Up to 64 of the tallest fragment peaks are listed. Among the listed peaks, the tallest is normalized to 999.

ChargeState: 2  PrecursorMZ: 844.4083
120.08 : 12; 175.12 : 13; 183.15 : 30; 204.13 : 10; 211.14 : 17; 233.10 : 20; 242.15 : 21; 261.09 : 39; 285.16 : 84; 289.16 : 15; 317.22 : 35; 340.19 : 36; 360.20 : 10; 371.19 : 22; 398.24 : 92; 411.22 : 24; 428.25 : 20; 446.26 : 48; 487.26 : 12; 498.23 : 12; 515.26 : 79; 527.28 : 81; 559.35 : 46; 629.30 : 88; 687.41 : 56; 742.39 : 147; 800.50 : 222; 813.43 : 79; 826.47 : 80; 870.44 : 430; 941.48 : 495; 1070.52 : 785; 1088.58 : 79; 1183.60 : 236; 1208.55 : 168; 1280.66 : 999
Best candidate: EMFPIEAGAINPENR (high, 99%)
Formula: C73H114N20O24S
Theoretical neutral mass: 1686.8036 Da
Cleavages seen: 12 of 14
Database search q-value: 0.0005
What each peak is: 120.08 imm. F, 175.12 y1, 183.15 int(PI-CO), 211.14 int(PI), 233.10 a2, 242.15 int(GAI), 261.09 b2, 289.16 y2, 340.19 int(PIE), 371.19 int(IEAG), 411.22 int(PIEA), 498.23 y4-NH3, 515.26 y4, 629.30 y5, 742.39 y6, 813.43 y7, 870.44 y8, 941.48 y9, 1070.52 y10, 1183.60 y11, 1280.66 y12

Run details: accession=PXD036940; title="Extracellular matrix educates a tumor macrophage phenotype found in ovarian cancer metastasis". Sample origin: Homo sapiens. Conditions of this sample: clinical group: ovarian cancer metastasis; extract: ECM enrichment, urea solubilization, trypsin digest. Peptides were produced with trypsin as the protease. Instrument for these spectra: Q Exactive.